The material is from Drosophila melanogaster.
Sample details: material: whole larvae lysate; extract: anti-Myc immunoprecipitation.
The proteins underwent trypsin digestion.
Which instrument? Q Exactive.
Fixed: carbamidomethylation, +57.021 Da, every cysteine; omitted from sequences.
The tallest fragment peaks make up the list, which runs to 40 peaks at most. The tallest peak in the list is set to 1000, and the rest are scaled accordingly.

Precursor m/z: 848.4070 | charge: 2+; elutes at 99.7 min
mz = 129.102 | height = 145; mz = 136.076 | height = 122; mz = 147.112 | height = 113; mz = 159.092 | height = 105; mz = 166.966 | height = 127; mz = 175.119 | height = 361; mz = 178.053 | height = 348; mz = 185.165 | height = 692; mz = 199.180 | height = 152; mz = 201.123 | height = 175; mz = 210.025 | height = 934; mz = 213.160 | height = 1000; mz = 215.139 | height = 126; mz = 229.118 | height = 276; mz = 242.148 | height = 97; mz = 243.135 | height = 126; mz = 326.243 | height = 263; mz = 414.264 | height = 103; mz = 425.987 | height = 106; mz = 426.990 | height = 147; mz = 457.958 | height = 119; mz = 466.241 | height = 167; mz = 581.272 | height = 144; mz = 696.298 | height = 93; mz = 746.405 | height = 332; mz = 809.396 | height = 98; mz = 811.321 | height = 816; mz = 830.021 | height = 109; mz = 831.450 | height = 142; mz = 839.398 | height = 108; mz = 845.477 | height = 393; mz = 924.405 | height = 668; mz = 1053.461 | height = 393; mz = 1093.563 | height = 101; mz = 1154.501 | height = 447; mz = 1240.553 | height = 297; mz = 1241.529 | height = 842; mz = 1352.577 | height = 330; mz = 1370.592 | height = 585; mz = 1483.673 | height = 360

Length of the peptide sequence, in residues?
14 residues long.

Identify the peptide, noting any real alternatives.
1. VLIESTELN(+0.98)DDQYR: 0.99

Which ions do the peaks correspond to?
y1 = 175.119, y3 = 466.241, y4 = 581.272, y5 = 696.298, y6 = 811.321, y7 = 924.405, y8 = 1053.461, y9 = 1154.501, y10 = 1241.529, y11 = 1370.592, y12 = 1483.673, b2 = 213.160, b3 = 326.243, y11-H2O = 1352.577, a2 = 185.165, precursor-H2O^2 = 839.398, internal-LN(+0.98)-CO = 201.123, internal-IE-CO = 215.139, internal-LN(+0.98) = 229.118, internal-IE = 243.135, imm(Y) = 136.076

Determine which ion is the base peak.
It is b2 at m/z 213.160: the first 2 residues (VL), charge 1+.

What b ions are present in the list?
b2 and b3.